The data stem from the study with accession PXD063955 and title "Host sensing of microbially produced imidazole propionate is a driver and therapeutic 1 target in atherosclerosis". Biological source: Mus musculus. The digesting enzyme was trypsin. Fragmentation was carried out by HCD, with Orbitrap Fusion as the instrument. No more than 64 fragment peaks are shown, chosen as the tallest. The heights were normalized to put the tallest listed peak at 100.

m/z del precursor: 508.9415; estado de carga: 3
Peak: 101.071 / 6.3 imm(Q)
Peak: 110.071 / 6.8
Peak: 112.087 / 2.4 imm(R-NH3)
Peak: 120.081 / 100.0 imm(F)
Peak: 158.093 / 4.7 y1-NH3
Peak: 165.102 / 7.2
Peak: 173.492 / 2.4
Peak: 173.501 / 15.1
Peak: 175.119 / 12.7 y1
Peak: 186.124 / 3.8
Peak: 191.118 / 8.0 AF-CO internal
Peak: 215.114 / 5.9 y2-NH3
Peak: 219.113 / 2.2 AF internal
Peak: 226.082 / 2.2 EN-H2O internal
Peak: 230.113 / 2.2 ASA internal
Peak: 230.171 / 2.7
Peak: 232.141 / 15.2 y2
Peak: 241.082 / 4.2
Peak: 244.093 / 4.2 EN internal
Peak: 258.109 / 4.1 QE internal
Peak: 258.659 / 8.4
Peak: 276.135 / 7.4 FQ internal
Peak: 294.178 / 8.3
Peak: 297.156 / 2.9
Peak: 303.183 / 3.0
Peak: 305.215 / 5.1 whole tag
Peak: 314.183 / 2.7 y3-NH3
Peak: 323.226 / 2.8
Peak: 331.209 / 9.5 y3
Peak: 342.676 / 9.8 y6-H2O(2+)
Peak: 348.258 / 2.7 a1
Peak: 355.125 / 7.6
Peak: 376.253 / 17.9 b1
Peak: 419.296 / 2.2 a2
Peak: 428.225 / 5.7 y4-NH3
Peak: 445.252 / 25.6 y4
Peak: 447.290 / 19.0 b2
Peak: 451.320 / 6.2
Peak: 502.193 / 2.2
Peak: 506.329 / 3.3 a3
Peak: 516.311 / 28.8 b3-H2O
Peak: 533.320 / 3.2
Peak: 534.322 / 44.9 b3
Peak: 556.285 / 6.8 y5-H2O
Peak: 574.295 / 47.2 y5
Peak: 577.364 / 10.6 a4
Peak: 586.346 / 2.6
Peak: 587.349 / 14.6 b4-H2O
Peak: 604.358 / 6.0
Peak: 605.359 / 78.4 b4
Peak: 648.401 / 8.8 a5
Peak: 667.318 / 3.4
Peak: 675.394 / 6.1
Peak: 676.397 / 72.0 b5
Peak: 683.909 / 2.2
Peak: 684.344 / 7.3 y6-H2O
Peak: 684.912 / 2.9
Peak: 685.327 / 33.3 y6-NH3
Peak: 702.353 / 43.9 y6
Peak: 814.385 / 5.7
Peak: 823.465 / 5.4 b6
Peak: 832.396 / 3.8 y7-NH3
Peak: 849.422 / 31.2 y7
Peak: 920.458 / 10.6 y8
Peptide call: (tmtpro)-AASAAFQENVGR [0.99]
PTMs: a TMTpro tag on the N-terminus; Formula: C59[13C]7H106N18[15N]2O21; Mass error: +0.6 ppm; Intensity explained: 86%; Source protein: Tubulin-specific chaperone D (Tbcd, Q8BYA0); Position in protein: 511-522